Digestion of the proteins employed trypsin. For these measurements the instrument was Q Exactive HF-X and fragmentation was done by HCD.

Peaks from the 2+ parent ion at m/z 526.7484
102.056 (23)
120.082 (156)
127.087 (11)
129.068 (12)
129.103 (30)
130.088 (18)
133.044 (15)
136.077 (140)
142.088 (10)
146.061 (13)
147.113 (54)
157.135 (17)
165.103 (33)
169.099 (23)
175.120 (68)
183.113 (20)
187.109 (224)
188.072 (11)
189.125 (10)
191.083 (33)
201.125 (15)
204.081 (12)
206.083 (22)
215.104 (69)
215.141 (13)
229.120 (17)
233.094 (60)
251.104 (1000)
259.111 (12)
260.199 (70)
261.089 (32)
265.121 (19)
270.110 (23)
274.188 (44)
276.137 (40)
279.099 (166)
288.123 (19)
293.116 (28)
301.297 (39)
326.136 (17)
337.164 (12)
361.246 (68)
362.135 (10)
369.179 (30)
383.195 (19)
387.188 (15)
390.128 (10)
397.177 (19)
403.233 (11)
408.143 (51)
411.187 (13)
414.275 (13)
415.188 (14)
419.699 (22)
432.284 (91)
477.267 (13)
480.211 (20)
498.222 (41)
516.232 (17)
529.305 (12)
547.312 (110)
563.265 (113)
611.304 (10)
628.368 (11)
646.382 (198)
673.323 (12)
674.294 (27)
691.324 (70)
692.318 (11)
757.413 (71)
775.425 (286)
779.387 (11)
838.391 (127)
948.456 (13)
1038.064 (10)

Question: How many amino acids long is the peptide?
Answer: Its length is 8 residues.

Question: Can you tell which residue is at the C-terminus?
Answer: R (arginine).

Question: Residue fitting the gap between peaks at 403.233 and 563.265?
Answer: For a gap of 160.032, the match is cysteine (C) with carbamidomethylation, with residue mass 160.031.

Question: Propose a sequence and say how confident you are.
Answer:
1. DVFQC(cam)EVR (high, 99%)

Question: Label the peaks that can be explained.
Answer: 102.056 E immonium, 120.082 F immonium, 133.044 C(cam) immonium, 175.120 y1, 187.109 a2, 215.104 b2, 274.188 y2, 337.164 y5-H2O++, 403.233 y3, 411.187 y6-NH3++, 419.699 y6++, 563.265 y4, 674.294 y5-NH3, 691.324 y5, 838.391 y6
Probably mixed in: DYEVDATLK, 2+, precursor 527.26. Ions: 147.113 y1, 260.199 y2, 279.099 b2, 361.246 y3, 408.143 b3, 432.284 y4, 547.312 y5, 646.382 y6, 775.425 y7